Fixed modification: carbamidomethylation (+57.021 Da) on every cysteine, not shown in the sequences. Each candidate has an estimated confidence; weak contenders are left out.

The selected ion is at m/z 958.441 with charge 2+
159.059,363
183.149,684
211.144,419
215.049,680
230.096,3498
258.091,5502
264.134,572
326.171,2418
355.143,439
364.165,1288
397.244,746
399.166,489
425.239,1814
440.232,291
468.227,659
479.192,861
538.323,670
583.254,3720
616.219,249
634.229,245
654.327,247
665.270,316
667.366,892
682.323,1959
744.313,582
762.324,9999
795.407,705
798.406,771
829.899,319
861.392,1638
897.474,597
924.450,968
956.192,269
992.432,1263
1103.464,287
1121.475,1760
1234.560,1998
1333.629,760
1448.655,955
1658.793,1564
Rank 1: (+26)-ACPLDVLEMVPWDGCK (confidence 0.90)
PTMs: an acetaldehyde adduct on the N-terminus | Matched intensity: 92% | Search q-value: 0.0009 | Protein: Photosystem I iron-sulfur center (psaC, P32422) | Location: 20-35 | Organism: Synechocystis sp. | Order not fixed by the main ion series: A1-C2, G14-K16
Fragment assignments:
* 183.149 = int PL-CO
* 211.144 = int PL
* 230.096 = a2
* 258.091 = b2
* 326.171 = int PLD
* 355.143 = b3
* 364.165 = y3
* 399.166 = int PWD
* 425.239 = int PLDV
* 440.232 = a4
* 468.227 = b4
* 479.192 = y4
* 538.323 = int PLDVL
* 583.254 = b5
* 616.219 = int PWDGC
* 654.327 = a6
* 665.270 = y5
* 667.366 = int PLDVLE
* 682.323 = b6
* 744.313 = y6-H2O
* 762.324 = y6
* 795.407 = b7
* 829.899 = y14++
* 861.392 = y7
* 924.450 = b8
* 992.432 = y8
* 1103.464 = y9-H2O
* 1121.475 = y9
* 1234.560 = y10
* 1333.629 = y11
* 1448.655 = y12
* 1658.793 = y14

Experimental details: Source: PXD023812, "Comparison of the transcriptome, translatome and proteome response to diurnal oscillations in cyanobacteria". The sample comes from Synechocystis sp. PCC 6803 substr. GT-I. Sample details: strain: PCC 6803 substrain GT-I; material: cells; medium: BG-11; setting: turbidostat photobioreactor, artificial day-night light regime, 7% CO2. The proteins were cleaved with trypsin. Acquired on Q Exactive HF with HCD.